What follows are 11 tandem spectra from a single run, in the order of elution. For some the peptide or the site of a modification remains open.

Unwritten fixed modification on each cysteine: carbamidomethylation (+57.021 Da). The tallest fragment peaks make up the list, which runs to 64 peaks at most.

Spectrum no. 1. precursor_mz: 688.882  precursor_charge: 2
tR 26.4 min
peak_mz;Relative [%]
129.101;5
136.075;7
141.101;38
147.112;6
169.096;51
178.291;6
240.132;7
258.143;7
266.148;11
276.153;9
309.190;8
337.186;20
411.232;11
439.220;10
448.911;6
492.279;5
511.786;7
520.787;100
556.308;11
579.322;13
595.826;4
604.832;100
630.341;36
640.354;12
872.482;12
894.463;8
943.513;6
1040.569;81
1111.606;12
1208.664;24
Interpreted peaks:
y1: 147.112
y2: 276.153
y5: 630.341
y6: 872.482
y7: 943.513
y8: 1040.569
y8^2: 520.787
y9: 1111.606
y9^2: 556.308
y10: 1208.664
y10^2: 604.832
y11^2: 640.354
b2: 169.096
b3: 266.148
b4: 337.186
y1-H2O: 129.101
y2-H2O: 258.143
y8-H2O^2: 511.786
y10-H2O^2: 595.826
a2: 141.101
a4: 309.190
internal APA: 240.132
internal PAK(gg): 411.232
internal PAPAK(gg): 579.322
Peptide: PAPAPAK(gg)PKEEK
Match probability: 0.98
Mods: a diglycine remnant of ubiquitin on K7
Bond coverage: 9 of 11
Measured neutral mass: 1375.749 Da
Termini: one end was not made by the enzyme
Order not fixed by the main ion series: P8-E10

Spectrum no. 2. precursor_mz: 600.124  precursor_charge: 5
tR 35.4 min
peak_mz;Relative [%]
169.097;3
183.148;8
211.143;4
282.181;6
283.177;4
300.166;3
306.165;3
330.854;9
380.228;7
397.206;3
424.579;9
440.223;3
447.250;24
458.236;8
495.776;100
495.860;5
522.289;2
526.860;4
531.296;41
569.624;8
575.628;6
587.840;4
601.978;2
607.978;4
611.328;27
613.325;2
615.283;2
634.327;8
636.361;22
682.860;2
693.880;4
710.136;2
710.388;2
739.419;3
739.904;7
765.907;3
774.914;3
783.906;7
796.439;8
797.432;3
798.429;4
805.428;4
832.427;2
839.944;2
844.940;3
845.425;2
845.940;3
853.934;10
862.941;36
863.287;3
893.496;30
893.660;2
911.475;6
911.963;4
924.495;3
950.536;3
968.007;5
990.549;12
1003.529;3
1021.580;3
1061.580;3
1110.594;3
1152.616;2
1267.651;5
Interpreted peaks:
y5: 611.328
y5^2: 306.165
y6: 739.419
y7: 796.439
y8: 893.496
y8^2: 447.250
y9: 990.549
y9^2: 495.776
y9^3: 330.854
y10: 1061.580
y10^2: 531.296
y11^2: 587.840
y12^2: 636.361
y12^3: 424.579
y13^2: 693.880
b4: 458.236
b7: 798.429
b10: 1110.594
b14^2: 739.904
b15^2: 805.428
b16^2: 862.941
b16^3: 575.628
b17^2: 911.475
b17^3: 607.978
b18^2: 968.007
b19^2: 1003.529
b4-H2O: 440.223
b16-H2O^2: 853.934
internal AP: 169.097
internal PI-CO: 183.148
internal PI: 211.143
internal PIA: 282.181
internal PGK: 283.177
internal GK(gg): 300.166
internal PPGK: 380.228
internal DPIA: 397.206
internal PTVAMD: 615.283
Peptide: GTGK(gg)PSRPSKPTVAMDPIAPPGKPQNPR selected as M+1
Match probability: 0.90
Mods: a diglycine remnant of ubiquitin on K4
Bond coverage: 13 of 27
Measured neutral mass: 2995.584 Da (M+1 peak)
Order not fixed by the main ion series: G1-K4, P5-R7, P8-K10, P11-A14, P24-R28

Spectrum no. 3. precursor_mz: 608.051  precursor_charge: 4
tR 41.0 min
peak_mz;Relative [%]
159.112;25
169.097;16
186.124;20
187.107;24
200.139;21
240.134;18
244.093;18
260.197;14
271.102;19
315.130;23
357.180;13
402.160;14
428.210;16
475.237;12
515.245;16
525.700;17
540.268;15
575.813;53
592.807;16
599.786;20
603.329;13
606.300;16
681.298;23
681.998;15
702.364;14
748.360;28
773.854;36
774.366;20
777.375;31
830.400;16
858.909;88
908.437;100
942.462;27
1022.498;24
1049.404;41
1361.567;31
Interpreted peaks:
y2: 271.102
y9: 1049.404
y12: 1361.567
y12^2: 681.298
y14^2: 773.854
y15^2: 830.400
y16^2: 858.909
y17^2: 908.437
y21^3: 748.360
y22^3: 777.375
b2: 187.107
b2-H2O: 169.097
b3-H2O: 240.134
a2: 159.112
internal GK: 186.124
internal EN: 244.093
internal AEN: 315.130
internal ENI: 357.180
internal SAEN: 402.160
Peptide: VSAENIVGIGKPSKPSECYAAHD
Match probability: 0.90
Mods: only the fixed ones
Bond coverage: 9 of 22
Measured neutral mass: 2428.175 Da
Termini: one end was not made by the enzyme
Order not fixed by the main ion series: A3-I6, G10-K11, P12-K14, P15-A21, H22-D23

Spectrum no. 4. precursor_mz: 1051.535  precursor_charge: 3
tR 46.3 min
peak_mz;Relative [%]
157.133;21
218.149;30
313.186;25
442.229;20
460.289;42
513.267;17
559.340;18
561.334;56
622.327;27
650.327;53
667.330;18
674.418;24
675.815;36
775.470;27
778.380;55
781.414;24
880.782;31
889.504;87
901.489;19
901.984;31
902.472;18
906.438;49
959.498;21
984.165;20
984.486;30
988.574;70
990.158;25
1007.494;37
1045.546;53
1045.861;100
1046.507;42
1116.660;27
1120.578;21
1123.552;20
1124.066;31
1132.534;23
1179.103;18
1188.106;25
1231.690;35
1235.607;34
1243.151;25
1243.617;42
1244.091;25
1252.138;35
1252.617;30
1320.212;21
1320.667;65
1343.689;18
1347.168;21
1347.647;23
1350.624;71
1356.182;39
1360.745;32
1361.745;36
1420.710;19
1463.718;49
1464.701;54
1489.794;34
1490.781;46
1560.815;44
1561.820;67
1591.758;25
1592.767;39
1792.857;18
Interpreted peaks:
y2: 218.149
y3: 460.289
y4: 561.334
y5: 674.418
y6: 775.470
y7: 889.504
y8: 988.574
y9: 1116.660
y10: 1231.690
y11: 1360.745
y12: 1489.794
y13: 1560.815
y15^2: 901.984
y16^2: 959.498
y19^2: 1124.066
y20^2: 1188.106
y21^2: 1252.138
y22^2: 1320.667
y23^2: 1356.182
y24^2: 1420.710
y25^3: 990.158
b3: 313.186
b4: 442.229
b5: 513.267
b6: 650.327
b7: 778.380
b8: 906.438
b9: 1007.494
b10: 1120.578
b11: 1235.607
b12: 1350.624
b12^2: 675.815
b13: 1463.718
b14: 1592.767
b16: 1792.857
b20^2: 1132.534
b24^2: 1347.168
y20-H2O^2: 1179.103
y21-NH3^2: 1243.617
y23-NH3^2: 1347.647
b20-H2O^2: 1123.552
a2: 157.133
a6: 622.327
precursor-NH3^3: 1045.861
y11 isotope: 1361.745
y13 isotope: 1561.820
Peptide: ALQEAHQQTLDDLQ(deam)AEEDKVNTLTK(gg)AK
Match probability: 0.80
Also possible: ALQEAHQQTLDDLQAEEDKVNTLTK(gg)AK selected as M+1 (confidence 0.10)
The 1 Da shift has two readings: isotope or deamidation.
Measured neutral mass: 3151.583 Da

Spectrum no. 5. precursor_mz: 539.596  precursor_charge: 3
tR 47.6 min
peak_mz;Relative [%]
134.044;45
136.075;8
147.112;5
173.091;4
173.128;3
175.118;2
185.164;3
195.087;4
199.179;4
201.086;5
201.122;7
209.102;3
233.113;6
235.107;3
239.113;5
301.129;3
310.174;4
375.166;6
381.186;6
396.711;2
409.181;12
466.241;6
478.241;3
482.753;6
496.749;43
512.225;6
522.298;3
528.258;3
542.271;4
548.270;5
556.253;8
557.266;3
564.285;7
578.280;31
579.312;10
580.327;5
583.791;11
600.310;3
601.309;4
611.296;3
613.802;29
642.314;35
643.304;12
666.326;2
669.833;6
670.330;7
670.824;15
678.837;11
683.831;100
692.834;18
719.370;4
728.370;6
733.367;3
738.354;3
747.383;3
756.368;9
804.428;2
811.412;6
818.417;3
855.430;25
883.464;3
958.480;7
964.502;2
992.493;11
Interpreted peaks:
y1: 134.044
y2: 233.113
b2: 201.086
b4: 409.181
b5: 556.253
b7: 756.368
b8: 855.430
b9: 992.493
b9^2: 496.749
b10^2: 578.280
b11^2: 613.802
b12^2: 642.314
b13^2: 692.834
b7-H2O: 738.354
b13-H2O^2: 683.831
b14-H2O^2: 733.367
a2: 173.091
a4: 381.186
a5: 528.258
a7: 728.370
a9: 964.502
internal SL-CO: 173.128
internal SL: 201.122
internal AH: 209.102
internal FS: 235.107
internal HY: 301.129
Y immonium: 136.075
Peptide: AEAHFSLVHYAGTVD
Match probability: 0.99
Mods: none
Bond coverage: 11 of 14
Measured neutral mass: 1615.766 Da
Termini: one end was not made by the enzyme
Order not fixed by the main ion series: A1-E2, A3-H4, S6-L7

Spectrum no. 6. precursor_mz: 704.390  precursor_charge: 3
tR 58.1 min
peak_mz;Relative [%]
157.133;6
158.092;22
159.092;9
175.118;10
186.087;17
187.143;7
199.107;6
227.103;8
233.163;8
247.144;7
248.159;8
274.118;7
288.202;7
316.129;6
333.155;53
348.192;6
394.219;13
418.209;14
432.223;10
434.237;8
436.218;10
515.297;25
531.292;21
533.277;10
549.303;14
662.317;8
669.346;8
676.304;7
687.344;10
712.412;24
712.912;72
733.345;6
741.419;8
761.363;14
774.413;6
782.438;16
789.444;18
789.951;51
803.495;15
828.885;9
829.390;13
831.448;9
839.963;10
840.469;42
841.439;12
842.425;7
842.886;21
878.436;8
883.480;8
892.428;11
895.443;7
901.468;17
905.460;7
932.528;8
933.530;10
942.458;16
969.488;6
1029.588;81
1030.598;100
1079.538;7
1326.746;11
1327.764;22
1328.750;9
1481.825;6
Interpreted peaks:
y2: 248.159
y6: 803.495
y7: 932.528
y8: 1029.588
y8^2: 515.297
y11: 1326.746
y12^2: 712.412
y14^2: 789.444
y15^2: 839.963
b2: 186.087
b3: 333.155
b4: 432.223
b5: 533.277
b7: 687.344
y15-NH3^2: 831.448
b3-NH3: 316.129
a2: 158.092
internal FVT: 348.192
internal PGPPS: 436.218
internal PGPPSI: 549.303
internal PEVTK(gg)I: 782.438
y12^2 isotope: 712.912
y14^2 isotope: 789.951
y15^2 isotope: 840.469
y7 isotope: 933.530
y8 isotope: 1030.598
Peptide: NAFVTPGPPSIPEVTK(gg)ITK selected as M+1
Match probability: 0.80
Also possible: NAFVTPGPPSIPEVTKITK(gg) selected as M+1 (confidence 0.15)
The doubt is over which residue is modified.
Measured neutral mass: 2110.148 Da (M+1 peak)

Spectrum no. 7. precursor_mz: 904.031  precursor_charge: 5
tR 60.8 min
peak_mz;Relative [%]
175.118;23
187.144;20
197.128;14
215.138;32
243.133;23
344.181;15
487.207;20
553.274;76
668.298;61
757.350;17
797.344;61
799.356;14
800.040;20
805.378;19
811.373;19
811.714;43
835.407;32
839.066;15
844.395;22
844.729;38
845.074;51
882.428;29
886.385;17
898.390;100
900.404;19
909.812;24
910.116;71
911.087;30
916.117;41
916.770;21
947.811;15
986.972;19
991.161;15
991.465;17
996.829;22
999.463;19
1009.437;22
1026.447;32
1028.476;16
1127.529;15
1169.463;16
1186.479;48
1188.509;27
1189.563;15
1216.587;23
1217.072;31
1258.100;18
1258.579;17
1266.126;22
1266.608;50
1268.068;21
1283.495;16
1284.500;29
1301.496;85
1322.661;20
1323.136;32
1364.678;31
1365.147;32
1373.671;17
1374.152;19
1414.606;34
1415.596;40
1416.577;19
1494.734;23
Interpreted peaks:
y1: 175.118
y5: 553.274
y6: 668.298
y7: 797.344
y8: 898.390
y9: 1026.447
y10: 1186.479
y11: 1301.496
y12: 1414.606
b3: 487.207
b6: 757.350
b7: 886.385
b8: 999.463
b9: 1127.529
b21^2: 1217.072
b21^3: 811.714
b22^2: 1266.608
b22^3: 844.729
b23^2: 1323.136
b23^3: 882.428
b24^2: 1373.671
b24^3: 916.117
b26^2: 1494.734
b26^3: 996.829
y9-NH3: 1009.437
y10-NH3: 1169.463
y11-H2O: 1283.495
y11-NH3: 1284.500
b17-NH3^2: 1028.476
b22-NH3^2: 1258.100
b24-H2O^2: 1364.678
b24-NH3^2: 1365.147
precursor-NH3^5: 900.404
internal LT-CO: 187.144
internal LT-H2O: 197.128
internal LT: 215.138
internal EL: 243.133
internal TLE: 344.181
Peptide: WYHNGVELQESSKIHYTN(deam)TSGVLTLEILDCQTEDGGTYR selected as M+1
Match probability: 0.65
Also possible: WYHNGVELQESSKIHYTNTSGVLTLEILDCQTEDGGTYR selected as M+2 (confidence 0.25); anything else (confidence 0.10)
The 1 Da shift has two readings: isotope or deamidation.
Measured neutral mass: 4515.119 Da (M+1 peak)

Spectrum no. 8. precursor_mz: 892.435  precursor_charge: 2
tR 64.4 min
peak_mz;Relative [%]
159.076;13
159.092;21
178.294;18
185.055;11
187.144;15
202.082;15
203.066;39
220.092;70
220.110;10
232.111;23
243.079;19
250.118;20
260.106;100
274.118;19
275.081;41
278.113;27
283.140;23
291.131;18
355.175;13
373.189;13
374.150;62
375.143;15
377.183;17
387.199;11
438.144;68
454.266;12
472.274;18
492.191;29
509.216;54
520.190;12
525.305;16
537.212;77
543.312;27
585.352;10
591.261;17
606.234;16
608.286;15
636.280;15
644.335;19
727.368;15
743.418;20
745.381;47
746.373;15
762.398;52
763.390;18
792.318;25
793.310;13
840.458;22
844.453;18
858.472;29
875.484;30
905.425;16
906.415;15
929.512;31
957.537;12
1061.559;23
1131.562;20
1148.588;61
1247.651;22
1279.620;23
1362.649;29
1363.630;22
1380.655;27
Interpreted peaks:
y2: 220.092
y3: 291.131
y7: 762.398
y8: 875.484
y9: 1061.559
y10: 1148.588
y11: 1247.651
b2: 260.106
b3: 374.150
b4: 537.212
b5: 636.280
b10: 1279.620
b11: 1380.655
y2-H2O: 202.082
y2-NH3: 203.066
y7-NH3: 745.381
y7-NH3^2: 373.189
y10-NH3: 1131.562
b4-NH3: 520.190
b11-H2O: 1362.649
b11-NH3: 1363.630
a2: 232.111
a4: 509.216
a5: 608.286
internal AS: 159.076
internal NY-CO: 250.118
internal SW: 274.118
internal CN: 275.081
internal NY: 278.113
internal NYV: 377.183
internal SWI: 387.199
internal CNY: 438.144
internal IKQ(deam)T: 472.274
W immonium: 159.092
Peptide: VCNYVSWIKQ(deam)TIASN
Match probability: 0.98
Mods: deamidation on Q10
Bond coverage: 11 of 14
Measured neutral mass: 1782.855 Da
Order not fixed by the main ion series: V1-C2, K9-Q10, S14-N15

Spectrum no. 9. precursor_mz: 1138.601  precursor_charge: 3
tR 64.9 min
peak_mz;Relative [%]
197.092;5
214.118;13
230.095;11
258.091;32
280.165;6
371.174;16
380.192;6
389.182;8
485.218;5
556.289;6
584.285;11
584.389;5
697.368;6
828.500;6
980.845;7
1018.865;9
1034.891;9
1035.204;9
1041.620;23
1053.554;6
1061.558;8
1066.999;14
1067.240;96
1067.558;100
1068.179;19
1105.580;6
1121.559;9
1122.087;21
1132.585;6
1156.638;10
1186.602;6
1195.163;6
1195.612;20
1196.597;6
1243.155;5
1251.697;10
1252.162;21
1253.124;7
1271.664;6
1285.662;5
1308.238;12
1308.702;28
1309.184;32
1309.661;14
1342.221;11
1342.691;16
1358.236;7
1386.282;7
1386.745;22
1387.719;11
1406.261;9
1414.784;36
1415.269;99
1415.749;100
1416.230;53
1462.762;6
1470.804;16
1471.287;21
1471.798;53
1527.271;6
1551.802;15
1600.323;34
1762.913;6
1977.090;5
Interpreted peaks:
y7: 828.500
y9: 1041.620
y10: 1156.638
y11: 1271.664
y12: 1342.691
y13: 1470.804
y15: 1762.913
y18^2: 1053.554
y19^2: 1122.087
y20^2: 1195.612
y21^2: 1252.162
y22^2: 1308.702
y23^2: 1358.236
y24^2: 1386.745
y25^2: 1415.269
y26^2: 1471.798
y27^2: 1551.802
y28^2: 1600.323
b2: 214.118
b5: 584.285
b21^2: 1186.602
y21-H2O^2: 1243.155
y25-H2O^2: 1406.261
y26-H2O^2: 1462.762
b2-NH3: 197.092
a5: 556.289
precursor-NH3^3: 1132.585
internal PCI: 371.174
internal NPCI: 485.218
Peptide: VNPCIGGVILFHETLYEKADDGRPFPQVIK selected as M+1
Match probability: 0.99
Mods: only the fixed ones
Bond coverage: 18 of 29
Measured neutral mass: 3412.781 Da (M+1 peak)
Order not fixed by the main ion series: V1-N2, E13-L15, Y16-E17, G22-R23, P24-K30

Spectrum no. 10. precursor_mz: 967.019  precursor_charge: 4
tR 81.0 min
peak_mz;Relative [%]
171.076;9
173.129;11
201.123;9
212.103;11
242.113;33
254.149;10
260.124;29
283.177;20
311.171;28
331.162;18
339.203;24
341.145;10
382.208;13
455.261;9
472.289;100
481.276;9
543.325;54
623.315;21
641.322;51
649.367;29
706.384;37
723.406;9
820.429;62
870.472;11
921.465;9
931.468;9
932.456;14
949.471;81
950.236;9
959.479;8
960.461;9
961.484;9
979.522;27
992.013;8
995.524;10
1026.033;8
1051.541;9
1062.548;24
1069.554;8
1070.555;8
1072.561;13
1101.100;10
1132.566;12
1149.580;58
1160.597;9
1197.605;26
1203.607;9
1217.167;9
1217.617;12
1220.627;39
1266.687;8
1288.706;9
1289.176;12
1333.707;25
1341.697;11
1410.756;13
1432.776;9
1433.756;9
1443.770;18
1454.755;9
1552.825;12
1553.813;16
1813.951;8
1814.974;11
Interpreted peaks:
y4: 472.289
y5: 543.325
y6: 706.384
y7: 820.429
y8: 949.471
y9: 1062.548
y10: 1149.580
y11: 1220.627
y12: 1333.707
y13: 1432.776
y17: 1814.974
y22^2: 1217.167
y26^2: 1443.770
b3: 260.124
b4: 331.162
b8: 641.322
b11: 979.522
b20^2: 1026.033
b23^2: 1160.597
b25^2: 1266.687
y4-NH3: 455.261
y8-H2O: 931.468
y8-NH3: 932.456
y10-NH3: 1132.566
y11-NH3: 1203.607
b2-H2O: 171.076
b3-H2O: 242.113
b8-H2O: 623.315
internal SL-CO: 173.129
internal SL: 201.123
internal PGG: 212.103
internal GVP: 254.149
internal PGGV: 311.171
internal PLQ: 339.203
internal PQD: 341.145
Peptide: TSAAPGGVPLQPQDLEFTKLPN(deam)GLVIASLENYAPLSR
Match probability: 0.75
Also possible: anything else (confidence 0.25)
Measured neutral mass: 3864.047 Da

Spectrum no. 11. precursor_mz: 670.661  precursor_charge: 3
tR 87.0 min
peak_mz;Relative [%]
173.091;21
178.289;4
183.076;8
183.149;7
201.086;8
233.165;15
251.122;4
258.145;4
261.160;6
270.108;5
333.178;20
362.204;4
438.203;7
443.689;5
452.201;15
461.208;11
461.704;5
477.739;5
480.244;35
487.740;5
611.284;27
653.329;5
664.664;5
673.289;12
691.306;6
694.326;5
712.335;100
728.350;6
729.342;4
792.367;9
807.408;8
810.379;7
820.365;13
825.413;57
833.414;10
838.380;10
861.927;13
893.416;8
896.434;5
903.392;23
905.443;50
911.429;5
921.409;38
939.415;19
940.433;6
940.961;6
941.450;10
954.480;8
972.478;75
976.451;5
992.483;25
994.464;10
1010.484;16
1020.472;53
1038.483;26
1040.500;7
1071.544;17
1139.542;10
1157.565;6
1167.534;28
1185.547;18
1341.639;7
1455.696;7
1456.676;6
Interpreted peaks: none made
Peptide: unassigned
Measured neutral mass: 2008.961 Da

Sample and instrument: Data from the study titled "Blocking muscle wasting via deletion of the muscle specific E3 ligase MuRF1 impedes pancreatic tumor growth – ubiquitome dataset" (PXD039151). The sample material stems from Mus musculus. Experimental condition: material: tibialis anterior muscle (pooled); extract: diGly (K-ε-GG) ubiquitin remnant peptide enrichment. Protease for the digest: trypsin. Precursors were fragmented using HCD; instrument: Orbitrap Fusion Lumos.